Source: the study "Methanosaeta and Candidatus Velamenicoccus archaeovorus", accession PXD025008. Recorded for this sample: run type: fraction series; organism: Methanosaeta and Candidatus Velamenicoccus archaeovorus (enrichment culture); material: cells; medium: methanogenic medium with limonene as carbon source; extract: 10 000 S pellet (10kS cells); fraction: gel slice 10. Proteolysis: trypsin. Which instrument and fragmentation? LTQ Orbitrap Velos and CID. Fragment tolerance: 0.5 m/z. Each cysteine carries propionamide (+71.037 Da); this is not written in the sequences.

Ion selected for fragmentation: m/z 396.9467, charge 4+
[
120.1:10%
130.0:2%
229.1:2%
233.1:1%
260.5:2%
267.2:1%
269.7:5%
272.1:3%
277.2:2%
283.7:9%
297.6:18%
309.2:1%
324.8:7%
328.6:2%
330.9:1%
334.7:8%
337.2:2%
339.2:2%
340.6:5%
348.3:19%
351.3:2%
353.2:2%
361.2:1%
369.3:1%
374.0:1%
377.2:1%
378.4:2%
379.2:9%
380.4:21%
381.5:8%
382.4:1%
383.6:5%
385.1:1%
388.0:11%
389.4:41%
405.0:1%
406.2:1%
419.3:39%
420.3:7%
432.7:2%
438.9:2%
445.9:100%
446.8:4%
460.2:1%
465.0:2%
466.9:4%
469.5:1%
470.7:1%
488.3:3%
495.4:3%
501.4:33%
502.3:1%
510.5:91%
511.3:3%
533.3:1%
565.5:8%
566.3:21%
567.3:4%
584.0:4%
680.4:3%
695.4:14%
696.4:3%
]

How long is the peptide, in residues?
The peptide is 12 residues long.

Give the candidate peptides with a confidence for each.
RDFFEIEDKTER [confident]

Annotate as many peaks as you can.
[(120.1, "F immonium"), (272.1, "b2"), (283.7, "b4^2+"), (297.6, "y7^3+"), (324.8, "y5^2+"), (348.3, "b5^2+"), (380.4, "y6-18^2+"), (389.4, "y6^2+"), (419.3, "b3"), (420.3, "b3 iso1"), (445.9, "y7^2+"), (501.4, "y8-18^2+"), (510.5, "y8^2+"), (566.3, "b4"), (567.3, "b4 iso1"), (584.0, "y9^2+"), (695.4, "b5"), (696.4, "b5 iso1")]